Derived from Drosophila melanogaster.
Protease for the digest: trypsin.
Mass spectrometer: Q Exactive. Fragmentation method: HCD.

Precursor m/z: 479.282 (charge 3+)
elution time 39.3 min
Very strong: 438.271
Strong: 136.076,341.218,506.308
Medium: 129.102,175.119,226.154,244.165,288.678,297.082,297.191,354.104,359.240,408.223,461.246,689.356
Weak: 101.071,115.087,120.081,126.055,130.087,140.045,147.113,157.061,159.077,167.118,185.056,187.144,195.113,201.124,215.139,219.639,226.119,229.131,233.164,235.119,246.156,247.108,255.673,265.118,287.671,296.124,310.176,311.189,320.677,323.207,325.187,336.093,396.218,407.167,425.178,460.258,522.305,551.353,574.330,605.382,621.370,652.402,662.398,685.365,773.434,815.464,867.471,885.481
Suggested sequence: PKAPQVYTIPPPK [confident, 99%]
PTMs: none | Chemical formula: C69H110N16O17 | Share of listed intensity explained: 54% | Neutral mass: 1434.824 Da
Interpreted peaks:
147.113	y1
244.165	y2
341.218	y3
438.271	y4
219.639	y4++
551.353	y5
652.402	y6
815.464	y7
226.154	b2
297.191	b3
522.305	b5
621.370	b6
311.189	b6++
885.481	b8
129.102	y1-H2O
130.087	y1-NH3
323.207	y3-H2O
867.471	b8-H2O
167.118	internal-PP-CO
187.144	internal-TI-CO
195.113	internal-PP
215.139	internal-TI
226.119	internal-PQ
247.108	internal-YT-H2O
265.118	internal-YT
325.187	internal-PQV
101.071	immonium Q
136.076	immonium Y